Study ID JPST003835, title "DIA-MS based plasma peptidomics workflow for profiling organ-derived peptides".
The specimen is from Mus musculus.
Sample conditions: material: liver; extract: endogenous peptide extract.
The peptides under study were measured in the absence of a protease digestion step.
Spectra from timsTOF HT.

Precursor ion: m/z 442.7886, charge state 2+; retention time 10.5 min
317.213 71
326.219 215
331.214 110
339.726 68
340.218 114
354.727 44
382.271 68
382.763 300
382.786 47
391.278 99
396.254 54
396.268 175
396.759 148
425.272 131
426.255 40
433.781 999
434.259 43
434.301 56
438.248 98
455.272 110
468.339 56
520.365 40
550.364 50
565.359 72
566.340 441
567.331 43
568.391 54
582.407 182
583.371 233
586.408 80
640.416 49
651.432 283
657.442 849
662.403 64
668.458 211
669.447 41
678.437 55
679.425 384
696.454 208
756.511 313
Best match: QVARKLLG, probability 99%
PTMs: none | Elemental formula: C39H73N13O10 | Theoretical neutral mass: 883.5603 Da | Explained intensity: 69% | Cleavages seen: 6 of 7 | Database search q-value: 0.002 | Observed mass: 883.563 Da
Peak annotations:
433.781: prec-H2O^2
657.442: y6
566.340: b5-NH3
679.425: b6-NH3
756.511: y7
583.371: b5
668.458: a6
696.454: b6
396.268: b7-H2O^2
396.759: b7-NH3^2
340.218: b6-NH3^2
455.272: b4
438.248: b4-NH3
586.408: y5
565.359: b5-H2O
339.726: b6-H2O^2
678.437: b6-H2O
640.416: y6-NH3